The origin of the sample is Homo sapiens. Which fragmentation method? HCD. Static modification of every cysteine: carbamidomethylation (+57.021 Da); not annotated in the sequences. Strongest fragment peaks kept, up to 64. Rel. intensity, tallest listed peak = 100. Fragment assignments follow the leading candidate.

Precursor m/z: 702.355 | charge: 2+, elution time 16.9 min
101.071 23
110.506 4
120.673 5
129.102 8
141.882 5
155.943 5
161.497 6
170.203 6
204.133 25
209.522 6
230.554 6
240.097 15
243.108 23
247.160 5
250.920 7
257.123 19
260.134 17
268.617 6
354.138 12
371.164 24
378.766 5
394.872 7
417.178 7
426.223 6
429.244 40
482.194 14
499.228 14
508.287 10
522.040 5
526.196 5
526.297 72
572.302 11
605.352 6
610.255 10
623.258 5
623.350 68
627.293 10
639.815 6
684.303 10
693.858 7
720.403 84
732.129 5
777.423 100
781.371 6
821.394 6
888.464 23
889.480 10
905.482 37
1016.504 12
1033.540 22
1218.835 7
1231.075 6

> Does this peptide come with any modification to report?
None to report.

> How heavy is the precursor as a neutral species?
A neutral mass of 1402.695 Da follows from (m/z − 1.00728) × 2.

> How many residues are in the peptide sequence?
Its length is 14 residues.

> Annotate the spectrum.
101.07  immonium Q
129.10  y_1-H2O
204.13  y_2
243.11  b_3
257.12  internal-QQ
354.14  b_4-NH3
371.16  b_4
429.24  y_4
482.19  b_5-NH3
499.23  b_5
526.30  y_5
610.26  b_6-NH3
623.35  y_6
684.30  b_7
720.40  y_7
777.42  y_8
905.48  y_9
1016.50  y_10-NH3
1033.54  y_10

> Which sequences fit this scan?
GGQQQQGPPPPQGK
Est. probability: 0.99
Alternative assignments: nothing close

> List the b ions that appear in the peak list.
b3, b4, b5 and b7.

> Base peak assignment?
The ion observed at m/z 777.423 is y_8. It represents the last 8 residues (GPPPPQGK), charge 1+.

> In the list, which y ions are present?
y2, y4, y5, y6, y7, y8, y9 and y10.

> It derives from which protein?
Salivary acidic proline-rich phosphoprotein 1/2 (PRH1, P02810), residues 77 to 90.